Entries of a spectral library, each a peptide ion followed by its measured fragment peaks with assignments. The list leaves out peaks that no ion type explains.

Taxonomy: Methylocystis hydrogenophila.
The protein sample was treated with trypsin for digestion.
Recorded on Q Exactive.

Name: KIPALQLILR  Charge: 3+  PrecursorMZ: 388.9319
{84.045, 325} "imm. Q-NH3"
{84.081, 261} "imm. K-NH3"
{86.097, 999} "imm. L/I"
{101.071, 291} "imm. Q"
{141.102, 18} "internal-PA-CO"
{158.092, 25} "y1-NH3"
{169.097, 126} "internal-PA"
{175.119, 250} "y1"
{197.129, 19} "b4-NH3²⁺"
{199.180, 58} "internal-LI-CO"
{201.147, 25} "y3²⁺"
{227.175, 54} "internal-LI"
{242.150, 39} "internal-LQ"
{242.186, 19} "b2"
{271.177, 101} "y2-NH3"
{282.181, 206} "internal-IPA"
{288.203, 228} "y2"
{382.281, 72} "a4"
{393.251, 109} "b4-NH3"
{401.287, 395} "y3"
{410.280, 326} "b4"
{495.368, 83} "a5"
{506.335, 44} "b5-NH3"
{514.371, 644} "y4"
{523.365, 111} "b5"
{623.423, 17} "a6"
{625.403, 290} "y5-NH3"
{634.399, 21} "b6-NH3"
{642.428, 225} "y5"
{651.416, 67} "b6"
{764.499, 14} "b7"
Assignment confidence: 99%

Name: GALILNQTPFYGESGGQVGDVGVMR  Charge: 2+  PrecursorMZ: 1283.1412
{230.114, 16} "internal-QT"
{242.150, 245} "b3"
{243.109, 44} "internal-NQ"
{306.160, 58} "y2"
{327.239, 111} "a4"
{344.157, 42} "internal-NQT"
{355.234, 264} "b4"
{356.192, 42} "internal-LNQ"
{440.323, 49} "a5"
{457.240, 33} "internal-LNQT"
{462.250, 118} "y4"
{468.319, 69} "b5"
{469.278, 33} "internal-ILNQ"
{561.318, 227} "y5"
{565.334, 52} "b6-NH3"
{582.358, 47} "b6"
{693.392, 70} "b7-NH3"
{710.420, 49} "b7"
{733.366, 167} "y7"
{793.459, 45} "b8-H2O"
{794.441, 149} "b8-NH3"
{811.468, 91} "b8"
{832.438, 73} "y8"
{877.915, 63} "y17²⁺"
{928.433, 16} "y18²⁺"
{960.499, 17} "y9"
{1017.516, 39} "y10"
{1074.530, 86} "y11"
{1161.564, 159} "y12"
{1201.613, 16} "b11-NH3"
{1274.628, 34} "precursor-NH3²⁺"
{1290.612, 43} "y13"
{1347.635, 294} "y14"
{1510.690, 113} "y15"
{1657.767, 44} "y16"
{1737.802, 36} "y17-NH3"
{1754.819, 999} "y17"
{1837.868, 15} "y18-H2O"
{1855.866, 240} "y18"
{1965.918, 16} "y19-H2O"
{1966.909, 51} "y19-NH3"
{1983.916, 76} "y19"
{2080.952, 32} "y20-NH3"
{2097.984, 155} "y20"
{2211.042, 77} "y21"
Assignment confidence: 99%

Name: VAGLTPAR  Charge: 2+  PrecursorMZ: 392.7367
{70.066, 179} "imm. P"
{72.081, 999} "imm. V"
{74.061, 69} "imm. T"
{86.097, 609} "imm. L/I"
{101.071, 35} "internal-AG-CO"
{112.087, 34} "imm. R-NH3"
{129.066, 51} "internal-AG"
{143.118, 516} "a2"
{171.113, 317} "b2"
{175.119, 177} "y1"
{197.129, 65} "internal-LT-H2O"
{215.138, 53} "internal-LT"
{228.134, 159} "b3"
{242.150, 15} "internal-AGL"
{246.156, 54} "y2"
{298.681, 42} "y6-H2O²⁺"
{326.182, 72} "y3-NH3"
{343.208, 144} "y3"
{444.255, 160} "y4"
{557.344, 52} "y5"
{596.349, 15} "y6-H2O"
{614.362, 557} "y6"
{685.399, 218} "y7"
Assignment confidence: 99%

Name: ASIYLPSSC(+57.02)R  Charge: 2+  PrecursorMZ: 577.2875
{86.097, 626} "imm. L/I"
{136.076, 170} "imm. Y"
{159.077, 49} "b2"
{173.128, 56} "internal-SI-CO"
{175.071, 26} "internal-SS"
{175.119, 79} "y1"
{201.123, 40} "internal-SI"
{249.160, 104} "internal-IY-CO"
{254.150, 271} "b3-H2O"
{272.160, 128} "b3"
{277.154, 104} "internal-IY"
{303.637, 59} "y5²⁺"
{346.176, 38} "internal-SIY-H2O"
{364.187, 41} "internal-SIY"
{407.231, 59} "a4"
{417.213, 64} "b4-H2O"
{435.225, 74} "b4"
{588.257, 21} "y5-H2O"
{606.267, 999} "y5"
{719.351, 232} "y6"
{882.414, 290} "y7"
Assignment confidence: 98%

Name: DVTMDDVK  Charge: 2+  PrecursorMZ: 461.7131
{72.082, 271} "imm. V"
{74.061, 48} "imm. T"
{84.081, 107} "imm. K-NH3"
{88.040, 35} "a1"
{104.053, 33} "imm. M"
{129.102, 150} "y1-H2O"
{130.087, 77} "y1-NH3"
{147.113, 162} "y1"
{173.128, 23} "internal-VT-CO"
{187.108, 999} "a2"
{201.123, 21} "internal-VT"
{205.101, 73} "internal-TM-CO"
{215.103, 150} "b2"
{233.095, 48} "internal-TM"
{246.181, 171} "y2"
{316.149, 22} "b3"
{361.208, 34} "y3"
{362.101, 31} "internal-MDD"
{476.232, 60} "y4"
{607.276, 79} "y5"
{708.323, 355} "y6"
Assignment confidence: 99%

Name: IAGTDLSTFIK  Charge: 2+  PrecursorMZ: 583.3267
{84.081, 36} "imm. K-NH3"
{86.097, 999} "imm. L/I"
{101.071, 15} "internal-AG-CO"
{120.081, 83} "imm. F"
{129.066, 18} "internal-AG"
{129.102, 57} "y1-H2O"
{130.086, 34} "y1-NH3"
{147.113, 63} "y1"
{157.134, 377} "a2"
{159.077, 18} "internal-GT"
{185.128, 257} "b2"
{189.087, 14} "internal-ST"
{201.124, 15} "internal-LS"
{242.149, 52} "b3"
{260.196, 24} "y2"
{407.266, 40} "y3"
{458.227, 15} "b5"
{482.263, 35} "y9-H2O²⁺"
{508.313, 31} "y4"
{517.779, 38} "y10-H2O²⁺"
{595.345, 65} "y5"
{708.428, 70} "y6"
{823.456, 89} "y7"
{924.505, 40} "y8"
{963.520, 31} "y9-H2O"
{981.525, 313} "y9"
{1034.551, 32} "y10-H2O"
{1052.562, 229} "y10"
Assignment confidence: 99%